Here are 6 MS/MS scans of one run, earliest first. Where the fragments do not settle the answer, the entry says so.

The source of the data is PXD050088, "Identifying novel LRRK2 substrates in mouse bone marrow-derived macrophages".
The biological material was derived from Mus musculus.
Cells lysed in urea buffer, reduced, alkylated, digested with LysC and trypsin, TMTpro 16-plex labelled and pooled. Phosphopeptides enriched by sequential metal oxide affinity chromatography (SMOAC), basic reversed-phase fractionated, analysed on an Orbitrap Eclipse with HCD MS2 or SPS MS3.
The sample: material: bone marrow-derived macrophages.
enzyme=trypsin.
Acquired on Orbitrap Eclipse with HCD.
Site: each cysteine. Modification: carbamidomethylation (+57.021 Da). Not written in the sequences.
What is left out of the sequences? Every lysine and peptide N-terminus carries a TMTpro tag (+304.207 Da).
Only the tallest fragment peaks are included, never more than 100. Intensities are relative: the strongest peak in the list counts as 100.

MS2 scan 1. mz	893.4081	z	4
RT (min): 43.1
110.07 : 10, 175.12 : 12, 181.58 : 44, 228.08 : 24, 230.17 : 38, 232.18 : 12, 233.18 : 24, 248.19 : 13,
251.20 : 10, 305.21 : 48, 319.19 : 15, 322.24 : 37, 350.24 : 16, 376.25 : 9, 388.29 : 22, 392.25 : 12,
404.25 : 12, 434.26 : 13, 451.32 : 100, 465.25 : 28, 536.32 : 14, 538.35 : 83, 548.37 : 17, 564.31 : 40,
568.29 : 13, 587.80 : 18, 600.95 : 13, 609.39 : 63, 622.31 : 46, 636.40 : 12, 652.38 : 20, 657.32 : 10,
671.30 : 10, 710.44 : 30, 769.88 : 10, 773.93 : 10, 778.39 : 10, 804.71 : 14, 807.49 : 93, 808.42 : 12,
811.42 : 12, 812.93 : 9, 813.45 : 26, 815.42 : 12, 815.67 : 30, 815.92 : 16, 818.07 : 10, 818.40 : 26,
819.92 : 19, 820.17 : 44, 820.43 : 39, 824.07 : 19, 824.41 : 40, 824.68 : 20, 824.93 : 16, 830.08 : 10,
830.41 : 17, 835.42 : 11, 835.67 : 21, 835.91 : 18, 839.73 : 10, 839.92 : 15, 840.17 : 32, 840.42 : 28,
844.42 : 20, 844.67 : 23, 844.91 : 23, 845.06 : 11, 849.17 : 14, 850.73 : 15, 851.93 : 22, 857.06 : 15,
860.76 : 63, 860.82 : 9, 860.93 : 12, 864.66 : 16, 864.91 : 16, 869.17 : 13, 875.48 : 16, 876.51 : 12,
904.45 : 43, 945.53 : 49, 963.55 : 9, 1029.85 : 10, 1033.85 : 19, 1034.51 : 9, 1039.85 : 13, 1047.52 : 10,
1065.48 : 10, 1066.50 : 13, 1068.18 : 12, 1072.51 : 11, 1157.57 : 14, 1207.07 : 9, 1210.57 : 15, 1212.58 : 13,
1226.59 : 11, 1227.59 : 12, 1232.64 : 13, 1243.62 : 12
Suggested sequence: CVPQDNRS(+79.97)PHRSPVQS(+79.97)AESS(+79.97)PTASK [weak]; else CVPQDNRS(+79.97)PHRS(+79.97)PVQSAESS(+79.97)PTASK [weak]
Labelled peaks (top candidate): 110.07 is Imm-H, 305.21 is cleaved tag, 404.25 is y5(2+), 451.32 is y1, 465.25 is b1, 536.32 is a2, 538.35 is y2, 564.31 is b2, 587.80 is b7(2+), 609.39 is y3, 622.31 is b8-H3PO4(2+), 671.30 is b8(2+), 710.44 is y4, 807.49 is y5, 860.93 is b12-H3PO4(2+), 876.51 is y6-H3PO4, 904.45 is b5, 963.55 is y7-H3PO4, 1157.57 is b7-NH3, 1243.62 is b8-H3PO4

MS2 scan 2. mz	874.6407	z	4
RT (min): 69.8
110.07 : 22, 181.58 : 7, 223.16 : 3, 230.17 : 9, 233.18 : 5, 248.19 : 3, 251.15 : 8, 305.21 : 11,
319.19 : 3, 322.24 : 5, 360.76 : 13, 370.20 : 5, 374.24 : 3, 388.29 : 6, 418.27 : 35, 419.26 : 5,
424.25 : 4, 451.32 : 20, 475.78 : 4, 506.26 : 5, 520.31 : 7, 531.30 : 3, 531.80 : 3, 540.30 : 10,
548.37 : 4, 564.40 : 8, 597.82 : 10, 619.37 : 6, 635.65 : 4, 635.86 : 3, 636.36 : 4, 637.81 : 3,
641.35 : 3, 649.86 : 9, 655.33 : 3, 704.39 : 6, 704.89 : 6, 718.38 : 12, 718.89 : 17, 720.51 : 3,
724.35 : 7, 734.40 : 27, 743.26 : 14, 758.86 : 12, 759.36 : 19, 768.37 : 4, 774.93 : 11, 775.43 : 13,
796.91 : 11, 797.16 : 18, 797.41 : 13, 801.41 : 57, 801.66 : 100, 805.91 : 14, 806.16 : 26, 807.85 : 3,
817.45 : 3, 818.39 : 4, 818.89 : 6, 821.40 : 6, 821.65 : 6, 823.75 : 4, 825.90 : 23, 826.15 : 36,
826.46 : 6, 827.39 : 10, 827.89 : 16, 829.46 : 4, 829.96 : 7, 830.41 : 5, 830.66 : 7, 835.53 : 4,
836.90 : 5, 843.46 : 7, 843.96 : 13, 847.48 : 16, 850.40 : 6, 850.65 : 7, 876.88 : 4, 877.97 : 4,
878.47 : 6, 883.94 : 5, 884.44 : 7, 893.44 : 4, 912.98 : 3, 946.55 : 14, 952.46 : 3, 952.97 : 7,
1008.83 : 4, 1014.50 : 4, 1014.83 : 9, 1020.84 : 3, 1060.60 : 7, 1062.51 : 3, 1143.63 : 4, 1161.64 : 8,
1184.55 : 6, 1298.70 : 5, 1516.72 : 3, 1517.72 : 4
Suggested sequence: NTVDLVNTHHLHS(+79.97)S(+79.97)S(+79.97)DDEDDRLK [very strong]
Molecular formula: C124[13C]14H224N37[15N]4O58P3
Calculated mass: 3494.5403 Da
Error: -1.9 ppm
Bond coverage: 20 of 22
Labelled peaks: 110.07 is Imm-H, 305.21 is cleaved tag, 360.76 is y3(2+), 418.27 is y4(2+), 419.26 is b1, 451.32 is y1, 475.78 is y5(2+), 520.31 is b2, 531.30 is y6-H2O(2+), 531.80 is y6-H2O(2+) iso1, 540.30 is y6(2+), 564.40 is y2, 597.82 is y7(2+), 619.37 is b3, 649.86 is b9(2+), 655.33 is y8(2+), 718.38 is b10(2+), 718.89 is b10(2+) iso1, 720.51 is y3, 734.40 is b4, 774.93 is b11(2+), 775.43 is b11(2+) iso1, 835.53 is y4, 843.46 is b12(2+), 843.96 is b12(2+) iso1, 847.48 is b5, 877.97 is b13-H3PO4(2+), 878.47 is b13-H3PO4(2+) iso1, 946.55 is b6, 1060.60 is b7, 1143.63 is b8-H2O, 1161.64 is b8, 1298.70 is b9

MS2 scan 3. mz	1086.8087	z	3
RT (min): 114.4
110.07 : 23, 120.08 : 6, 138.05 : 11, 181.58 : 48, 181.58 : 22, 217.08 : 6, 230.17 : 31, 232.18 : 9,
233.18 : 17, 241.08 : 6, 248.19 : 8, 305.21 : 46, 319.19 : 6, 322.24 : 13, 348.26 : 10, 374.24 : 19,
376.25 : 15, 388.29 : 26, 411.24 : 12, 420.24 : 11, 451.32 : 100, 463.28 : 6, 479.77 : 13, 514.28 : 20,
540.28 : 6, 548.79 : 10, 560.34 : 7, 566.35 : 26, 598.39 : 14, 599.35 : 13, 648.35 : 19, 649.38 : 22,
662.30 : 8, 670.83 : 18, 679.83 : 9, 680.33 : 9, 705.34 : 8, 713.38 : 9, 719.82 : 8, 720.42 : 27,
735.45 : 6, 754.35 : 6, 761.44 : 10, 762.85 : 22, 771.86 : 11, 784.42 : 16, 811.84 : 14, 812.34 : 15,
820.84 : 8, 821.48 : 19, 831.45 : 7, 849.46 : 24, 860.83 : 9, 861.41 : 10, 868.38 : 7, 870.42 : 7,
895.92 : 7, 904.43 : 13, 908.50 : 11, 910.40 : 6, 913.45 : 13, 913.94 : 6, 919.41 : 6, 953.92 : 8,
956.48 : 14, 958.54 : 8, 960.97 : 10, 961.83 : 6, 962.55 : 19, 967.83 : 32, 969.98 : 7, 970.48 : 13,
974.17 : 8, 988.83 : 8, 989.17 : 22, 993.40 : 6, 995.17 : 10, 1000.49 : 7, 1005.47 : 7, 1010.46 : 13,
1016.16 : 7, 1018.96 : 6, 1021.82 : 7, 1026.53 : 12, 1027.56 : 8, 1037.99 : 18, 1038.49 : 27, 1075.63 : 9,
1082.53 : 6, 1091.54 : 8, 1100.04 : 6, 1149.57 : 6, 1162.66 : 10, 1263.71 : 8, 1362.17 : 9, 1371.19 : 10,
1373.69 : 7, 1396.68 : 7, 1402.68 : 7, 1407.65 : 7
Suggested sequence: ASTTRHS(+79.97)S(+79.97)EDS(+79.97)DITSLIEAM(+15.99)DK [weak]; else ASTTRHS(+79.97)S(+79.97)EDSDITS(+79.97)LIEAM(+15.99)DK [very weak]; else ASTTRHS(+79.97)S(+79.97)EDSDIT(+79.97)SLIEAM(+15.99)DK [very weak]
Labelled peaks (top candidate): 110.07 is Imm-H, 305.21 is cleaved tag, 348.26 is a1, 376.25 is b1, 411.24 is b5(2+), 451.32 is y1, 463.28 is b2, 479.77 is b6(2+), 514.28 is b7-H3PO4(2+), 566.35 is y2, 649.38 is y3-CH4SO, 662.30 is b9-H3PO4(2+), 713.38 is y3, 719.82 is b10-H3PO4(2+), 720.42 is y4-CH4SO, 784.42 is y4, 821.48 is b5, 849.46 is y5-CH4SO, 860.83 is b12-H3PO4(2+), 958.54 is b6, 962.55 is y6-CH4SO, 1027.56 is b7-H3PO4, 1075.63 is y7-CH4SO, 1162.66 is y8-CH4SO, 1263.71 is y9-CH4SO

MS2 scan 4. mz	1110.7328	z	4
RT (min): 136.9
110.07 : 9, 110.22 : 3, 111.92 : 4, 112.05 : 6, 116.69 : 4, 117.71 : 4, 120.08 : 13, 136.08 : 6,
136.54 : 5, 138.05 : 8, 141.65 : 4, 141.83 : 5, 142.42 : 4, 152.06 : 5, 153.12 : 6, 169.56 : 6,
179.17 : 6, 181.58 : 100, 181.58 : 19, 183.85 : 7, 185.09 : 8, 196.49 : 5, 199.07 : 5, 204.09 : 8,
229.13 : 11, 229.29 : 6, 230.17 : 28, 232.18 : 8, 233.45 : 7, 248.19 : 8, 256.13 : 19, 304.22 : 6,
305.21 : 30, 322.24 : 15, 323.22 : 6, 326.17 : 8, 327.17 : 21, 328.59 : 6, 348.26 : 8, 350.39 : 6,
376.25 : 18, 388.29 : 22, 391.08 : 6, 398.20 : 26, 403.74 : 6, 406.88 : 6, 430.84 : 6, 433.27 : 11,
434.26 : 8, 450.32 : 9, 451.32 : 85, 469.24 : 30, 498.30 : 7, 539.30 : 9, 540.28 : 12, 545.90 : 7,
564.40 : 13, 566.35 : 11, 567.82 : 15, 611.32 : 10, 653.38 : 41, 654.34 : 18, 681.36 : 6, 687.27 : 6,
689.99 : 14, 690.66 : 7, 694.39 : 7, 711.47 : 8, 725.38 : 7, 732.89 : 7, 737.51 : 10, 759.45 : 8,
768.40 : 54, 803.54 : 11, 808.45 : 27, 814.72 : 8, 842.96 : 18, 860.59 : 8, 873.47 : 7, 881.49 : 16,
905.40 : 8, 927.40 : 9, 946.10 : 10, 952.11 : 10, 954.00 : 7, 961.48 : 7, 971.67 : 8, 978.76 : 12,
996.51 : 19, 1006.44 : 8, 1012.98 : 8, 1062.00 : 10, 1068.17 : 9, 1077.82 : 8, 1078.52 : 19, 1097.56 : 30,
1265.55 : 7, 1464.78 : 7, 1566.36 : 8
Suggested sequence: SFDAVGPRPRLDS(+79.97)M(+15.99)S(+79.97)S(+79.97)VEEDDYDTLTDIDSDK [very weak]; else SFDAVGPRPRLDS(+79.97)M(+15.99)SS(+79.97)VEEDDY(+79.97)DTLTDIDSDK [very weak]; else SFDAVGPRPRLDS(+79.97)M(+15.99)S(+79.97)SVEEDDY(+79.97)DTLTDIDSDK [very weak]; else SFDAVGPRPRLDS(+79.97)M(+15.99)SS(+79.97)VEEDDYDT(+79.97)LTDIDSDK [very weak]
Labelled peaks (top candidate): 120.08 is Imm-F, 136.08 is Imm-Y, 305.21 is cleaved tag, 451.32 is y1, 539.30 is b12(3+), 540.28 is y7-H2O(2+), 566.35 is y2, 567.82 is b8(2+), 653.38 is y3, 654.34 is b3, 694.39 is b10(2+), 725.38 is b4, 768.40 is y4, 808.45 is b12(2+), 842.96 is b13-H3PO4(2+), 881.49 is y5, 996.51 is y6, 1097.56 is y7

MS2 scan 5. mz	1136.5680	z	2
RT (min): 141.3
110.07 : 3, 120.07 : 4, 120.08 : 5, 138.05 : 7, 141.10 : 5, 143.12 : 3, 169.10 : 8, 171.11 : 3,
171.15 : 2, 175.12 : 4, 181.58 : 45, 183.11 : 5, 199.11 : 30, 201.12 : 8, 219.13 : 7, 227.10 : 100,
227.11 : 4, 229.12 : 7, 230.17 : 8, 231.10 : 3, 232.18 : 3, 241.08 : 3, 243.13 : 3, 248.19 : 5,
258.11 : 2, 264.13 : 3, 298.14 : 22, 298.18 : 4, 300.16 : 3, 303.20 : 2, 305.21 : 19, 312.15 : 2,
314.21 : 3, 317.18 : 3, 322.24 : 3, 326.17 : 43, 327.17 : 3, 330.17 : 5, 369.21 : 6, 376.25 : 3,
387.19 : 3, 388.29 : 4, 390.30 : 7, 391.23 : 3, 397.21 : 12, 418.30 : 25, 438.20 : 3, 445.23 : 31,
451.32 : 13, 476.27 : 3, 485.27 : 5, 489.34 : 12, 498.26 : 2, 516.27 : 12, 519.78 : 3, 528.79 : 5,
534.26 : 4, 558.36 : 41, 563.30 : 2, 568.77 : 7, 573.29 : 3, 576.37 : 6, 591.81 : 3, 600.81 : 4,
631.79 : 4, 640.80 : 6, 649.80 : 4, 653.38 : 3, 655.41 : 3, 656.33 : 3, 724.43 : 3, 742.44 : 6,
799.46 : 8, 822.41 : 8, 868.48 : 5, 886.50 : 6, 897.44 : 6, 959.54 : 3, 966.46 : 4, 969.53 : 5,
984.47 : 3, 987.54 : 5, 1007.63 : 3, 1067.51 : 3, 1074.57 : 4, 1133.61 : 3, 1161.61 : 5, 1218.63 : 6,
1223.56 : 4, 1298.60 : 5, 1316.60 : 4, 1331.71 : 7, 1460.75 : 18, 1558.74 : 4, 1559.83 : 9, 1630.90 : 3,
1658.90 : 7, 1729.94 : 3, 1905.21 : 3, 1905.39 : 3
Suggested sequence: LAS(+79.97)PSGSTSSGLEVVAPEVT [very strong]
Molecular formula: C88[13C]7H160N21[15N]2O38P
Calculated mass: 2271.1208 Da
Error: +0.3 ppm
Bond coverage: 11 of 19
Labelled peaks: 120.07 is y1, 201.12 is y2-H2O, 219.13 is y2, 298.14 is internal APE, 300.16 is internal GLE, 305.21 is cleaved tag, 326.17 is internal PEV, 330.17 is y3-H2O, 387.19 is internal SGLE, 390.30 is a1, 397.21 is internal VAPE, 418.30 is b1, 445.23 is y4, 489.34 is b2, 498.26 is y5-H2O, 516.27 is y5, 558.36 is b3-H3PO4, 655.41 is b4-H3PO4, 656.33 is b3, 742.44 is b5-H3PO4, 799.46 is b6-H3PO4, 822.41 is b5-H2O, 886.50 is b7-H3PO4, 897.44 is b6, 966.46 is b7-H2O, 984.47 is b7, 987.54 is b8-H3PO4, 1067.51 is b8-H2O, 1074.57 is b9-H3PO4, 1161.61 is b10-H3PO4, 1218.63 is b11-H3PO4, 1298.60 is b11-H2O, 1316.60 is b11, 1331.71 is b12-H3PO4, 1460.75 is b13-H3PO4, 1558.74 is b13, 1559.83 is b14-H3PO4, 1658.90 is b15-H3PO4, 1729.94 is b16-H3PO4

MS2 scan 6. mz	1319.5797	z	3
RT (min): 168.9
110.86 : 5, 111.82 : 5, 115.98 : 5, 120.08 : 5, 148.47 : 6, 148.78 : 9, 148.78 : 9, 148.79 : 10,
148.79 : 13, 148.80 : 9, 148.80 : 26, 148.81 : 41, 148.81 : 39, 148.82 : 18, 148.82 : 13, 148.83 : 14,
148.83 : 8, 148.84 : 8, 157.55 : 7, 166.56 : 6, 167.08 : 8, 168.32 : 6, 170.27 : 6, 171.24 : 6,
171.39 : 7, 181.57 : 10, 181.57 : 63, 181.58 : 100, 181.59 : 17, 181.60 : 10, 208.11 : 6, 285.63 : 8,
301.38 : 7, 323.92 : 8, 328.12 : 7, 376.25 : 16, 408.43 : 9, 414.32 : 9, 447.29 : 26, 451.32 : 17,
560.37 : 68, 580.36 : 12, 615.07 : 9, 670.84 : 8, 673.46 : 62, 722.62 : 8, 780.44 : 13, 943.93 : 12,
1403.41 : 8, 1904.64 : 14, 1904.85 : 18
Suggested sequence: AALIPAGLS(+79.97)DGQFYS(+79.97)PPESEAGS(+79.97)EEEAEEK [very weak]; else AALIPAGLS(+79.97)DGQFYS(+79.97)PPES(+79.97)EAGSEEEAEEK [very weak]; else AALIPAGLS(+79.97)DGQFY(+79.97)S(+79.97)PPESEAGSEEEAEEK [very weak]; else AALIPAGLSDGQFYS(+79.97)PPES(+79.97)EAGS(+79.97)EEEAEEK [very weak]
Labelled peaks (top candidate): 120.08 is Imm-F, 376.25 is b1, 447.29 is b2, 451.32 is y1, 560.37 is b3, 580.36 is y2, 673.46 is b4, 780.44 is y4